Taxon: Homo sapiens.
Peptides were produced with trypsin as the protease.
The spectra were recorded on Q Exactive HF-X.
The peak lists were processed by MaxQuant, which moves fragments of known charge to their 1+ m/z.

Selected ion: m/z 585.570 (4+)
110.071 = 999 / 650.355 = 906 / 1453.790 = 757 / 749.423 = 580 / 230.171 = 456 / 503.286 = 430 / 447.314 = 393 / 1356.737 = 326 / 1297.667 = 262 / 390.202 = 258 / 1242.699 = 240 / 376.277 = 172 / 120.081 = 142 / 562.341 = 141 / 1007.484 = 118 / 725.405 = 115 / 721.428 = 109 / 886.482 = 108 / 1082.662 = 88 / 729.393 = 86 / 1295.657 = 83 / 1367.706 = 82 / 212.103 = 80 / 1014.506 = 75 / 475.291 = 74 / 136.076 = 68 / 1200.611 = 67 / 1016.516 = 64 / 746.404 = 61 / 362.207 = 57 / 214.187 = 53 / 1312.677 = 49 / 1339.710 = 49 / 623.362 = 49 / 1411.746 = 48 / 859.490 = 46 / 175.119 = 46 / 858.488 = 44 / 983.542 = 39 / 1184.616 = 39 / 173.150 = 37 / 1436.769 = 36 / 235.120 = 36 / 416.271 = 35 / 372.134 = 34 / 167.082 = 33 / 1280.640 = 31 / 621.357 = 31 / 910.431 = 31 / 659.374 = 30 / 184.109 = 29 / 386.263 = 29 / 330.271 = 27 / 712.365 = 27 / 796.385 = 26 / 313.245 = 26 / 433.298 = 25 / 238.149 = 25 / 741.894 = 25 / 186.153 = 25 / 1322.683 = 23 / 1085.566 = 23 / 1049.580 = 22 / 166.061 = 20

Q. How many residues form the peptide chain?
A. The peptide is 13 residues long.

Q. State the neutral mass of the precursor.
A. 2338.251 Da; that is (m/z − 1.00728) times 4.

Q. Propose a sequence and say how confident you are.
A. (tmt)-C(cam)LFVHPNC(cam)K(tmt)YDAK(tmt)
Reliability: secure, 99%

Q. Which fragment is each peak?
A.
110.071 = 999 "immonium H" / 650.355 = 906 "b3" / 1453.790 = 757 "y8" / 749.423 = 580 "b4" / 230.171 = 456 "whole tag" / 503.286 = 430 "b2" / 447.314 = 393 "y2" / 1356.737 = 326 "y7" / 1297.667 = 262 "n/a" / 390.202 = 258 "b1" / 1242.699 = 240 "y6" / 376.277 = 172 "y1" / 120.081 = 142 "immonium F" / 562.341 = 141 "y3" / 1007.484 = 118 "PNC(cam)K(tmt)YD internal" / 725.405 = 115 "y4" / 721.428 = 109 "a4" / 886.482 = 108 "b5" / 1082.662 = 88 "y5" / 729.393 = 86 "PNC(cam)K(tmt) internal" / 1295.657 = 83 "n/a" / 1367.706 = 82 "n/a" / 212.103 = 80 "PN internal" / 1014.506 = 75 "n/a" / 475.291 = 74 "a2" / 136.076 = 68 "immonium Y" / 1200.611 = 67 "n/a" / 1016.516 = 64 "n/a" / 746.404 = 61 "n/a" / 362.207 = 57 "a1" / 214.187 = 53 "n/a" / 1312.677 = 49 "n/a" / 1339.710 = 49 "y7-NH3" / 623.362 = 49 "n/a" / 1411.746 = 48 "n/a" / 859.490 = 46 "a5 iso1" / 175.119 = 46 "n/a" / 858.488 = 44 "a5" / 983.542 = 39 "b6" / 1184.616 = 39 "n/a" / 173.150 = 37 "n/a" / 1436.769 = 36 "y8-NH3" / 235.120 = 36 "HP internal" / 416.271 = 35 "n/a" / 372.134 = 34 "PNC(cam) internal" / 167.082 = 33 "n/a" / 1280.640 = 31 "n/a" / 621.357 = 31 "n/a" / 910.431 = 31 "n/a" / 659.374 = 30 "n/a" / 184.109 = 29 "PN-CO internal" / 386.263 = 29 "n/a" / 330.271 = 27 "n/a" / 712.365 = 27 "n/a" / 796.385 = 26 "C(cam)K(tmt)YD internal" / 313.245 = 26 "n/a" / 433.298 = 25 "n/a" / 238.149 = 25 "n/a" / 741.894 = 25 "n/a" / 186.153 = 25 "n/a" / 1322.683 = 23 "n/a" / 1085.566 = 23 "n/a" / 1049.580 = 22 "n/a" / 166.061 = 20 "n/a"

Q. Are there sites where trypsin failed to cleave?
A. missed=1; after K9.